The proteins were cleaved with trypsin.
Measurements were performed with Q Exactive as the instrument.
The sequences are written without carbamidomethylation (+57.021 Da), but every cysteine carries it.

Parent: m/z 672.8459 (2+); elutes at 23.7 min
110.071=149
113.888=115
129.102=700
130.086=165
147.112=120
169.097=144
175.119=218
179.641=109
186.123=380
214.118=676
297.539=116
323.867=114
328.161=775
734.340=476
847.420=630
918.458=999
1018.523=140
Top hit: VNNVAIAQGSSER
Confidence: 99%
Mods: none | Formula: C54H93N19O21 | Precursor mass error: -1.6 ppm | Matched intensity: 69% | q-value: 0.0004 | Precursor neutral mass: 1343.677 Da | Order not fixed by the main ion series: V1-N2, A7-E12
Peaks accounted for: 918.458 y9, 328.161 b3, 214.118 b2, 847.420 y8, 734.340 y7, 186.123 a2, 175.119 y1